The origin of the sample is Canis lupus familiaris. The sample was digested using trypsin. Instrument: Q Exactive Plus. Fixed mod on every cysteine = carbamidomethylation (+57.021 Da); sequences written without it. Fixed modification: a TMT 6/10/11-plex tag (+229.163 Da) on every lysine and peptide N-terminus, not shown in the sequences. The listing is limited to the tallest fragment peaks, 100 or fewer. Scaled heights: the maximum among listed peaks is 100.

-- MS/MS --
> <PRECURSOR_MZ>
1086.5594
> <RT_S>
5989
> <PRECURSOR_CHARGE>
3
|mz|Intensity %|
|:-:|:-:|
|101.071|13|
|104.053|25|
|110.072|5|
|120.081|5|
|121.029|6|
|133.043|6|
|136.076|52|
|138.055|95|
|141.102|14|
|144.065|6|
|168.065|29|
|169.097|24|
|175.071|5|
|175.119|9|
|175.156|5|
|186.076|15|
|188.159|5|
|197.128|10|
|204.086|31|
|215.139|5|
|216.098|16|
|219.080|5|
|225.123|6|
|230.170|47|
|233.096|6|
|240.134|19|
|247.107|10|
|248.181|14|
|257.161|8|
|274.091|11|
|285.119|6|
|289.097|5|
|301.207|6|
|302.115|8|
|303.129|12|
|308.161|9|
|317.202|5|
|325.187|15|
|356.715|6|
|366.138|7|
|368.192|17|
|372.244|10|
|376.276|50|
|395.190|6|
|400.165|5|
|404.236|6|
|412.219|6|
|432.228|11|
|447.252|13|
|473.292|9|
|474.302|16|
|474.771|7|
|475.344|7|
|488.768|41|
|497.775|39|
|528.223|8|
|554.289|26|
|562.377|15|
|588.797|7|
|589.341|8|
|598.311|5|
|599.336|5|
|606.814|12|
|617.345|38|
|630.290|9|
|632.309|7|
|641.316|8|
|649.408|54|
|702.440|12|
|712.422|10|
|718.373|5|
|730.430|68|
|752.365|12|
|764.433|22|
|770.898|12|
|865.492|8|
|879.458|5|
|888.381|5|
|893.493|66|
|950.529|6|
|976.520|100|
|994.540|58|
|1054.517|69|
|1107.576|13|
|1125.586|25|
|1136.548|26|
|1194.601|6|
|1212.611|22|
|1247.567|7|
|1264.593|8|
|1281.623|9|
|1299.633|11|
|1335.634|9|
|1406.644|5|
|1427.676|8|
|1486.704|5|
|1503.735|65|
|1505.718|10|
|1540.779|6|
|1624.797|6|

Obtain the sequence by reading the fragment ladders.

Precursor m/z 1086.5594, charge 3+, neutral mass 3256.656 Da.

Reading from the C-terminal end, the y series starts at water plus a proton (19.018):
y1 376.276: +357.258 = K(+229.16)
y2 475.344: +99.068 = V
y3 562.377: +87.033 = S
y4 649.408: +87.031 = S
y5 764.433: +115.025 = D
y6 879.458: +115.025 = D
y7 976.520: +97.062 = P
y8 1136.548: +160.028 = C(+57.02)
y9 1264.593: +128.045 = Q
y10 1335.634: +71.041 = A
y12 1503.735: +168.101 = a gap consistent with A + P
Between the last y ion and the whole peptide (MH+): 1753.93 = an unresolved gap

The b series goes from the N-terminus, and its starting value is a proton (1.007):
b1 301.207: +300.200 = A with the terminal +229.16
b2 372.244: +71.037 = A
b3 473.292: +101.048 = T
b5 617.345: +144.053 = a gap consistent with G + S
b6 730.430: +113.085 = L/I
b7 893.493: +163.063 = Y
b8 994.540: +101.047 = T
b9 1125.586: +131.046 = M
b10 1212.611: +87.025 = S
b11 1299.633: +87.022 = S
b13 1540.779: +241.146 = a gap consistent with L/I + Q

From b 1540.779, y 1503.735 and the neutral mass: 214.16 = an unresolved gap

These steps get as far as AAT[144.053 Da]LYTMSS[241.146 Da][214.16 Da][168.101 Da]AQCPDDSSVK, leaving the gaps open. L stands for leucine or isoleucine, which have the same mass.

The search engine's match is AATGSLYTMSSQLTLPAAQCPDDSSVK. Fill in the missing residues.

The gap of 144.053 is GS, calculated 144.053.
The gap of 241.146 is QL, calculated 241.143.
The gap of 214.16 is TL, calculated 214.132.
The gap of 168.101 is PA, calculated 168.090.
Whole peptide: calculated 3256.636 Da, measured 3256.656.

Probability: 99%
Explained peaks: 976.520 is y7, 730.430 is b6, 893.493 is b7, 1503.735 is y12, 994.540 is b8, 649.408 is y4, 136.076 is imm Y, 376.276 is y1, 230.170 is cleaved tag, 488.768 is y7++, 617.345 is b5, 1136.548 is y8, 104.053 is imm M, 1125.586 is b9, 169.097 is int. PA, 1212.611 is b10, 764.433 is y5, 240.134 is int. PAA, 368.192 is int. PAAQ, 216.098 is int. SQ, 562.377 is y3, 141.102 is int. PA-CO, 1107.576 is b9-H2O, 101.071 is imm Q, 702.440 is a6, 303.129 is int. SSQ, 752.365 is y12++, 1299.633 is b11, 197.128 is int. LT-H2O, 372.244 is b2, 712.422 is b6-H2O, 1335.634 is y10, 473.292 is b3, 1281.623 is b11-H2O, 1264.593 is y9, 528.223 is int. PAAQC, 865.492 is a7, 475.344 is y2, 1247.567 is y9-NH3, 1624.797 is b14-NH3, 301.207 is b1, 1194.601 is b10-H2O, 233.096 is int. TM, 133.043 is imm C(cam), 285.119 is int. SSQ-H2O, 1540.779 is b13, 599.336 is b5-H2O, 289.097 is int. QC, 879.458 is y6, 219.080 is int. MS, 215.139 is int. LT, 1486.704 is y12-NH3, 175.071 is int. SS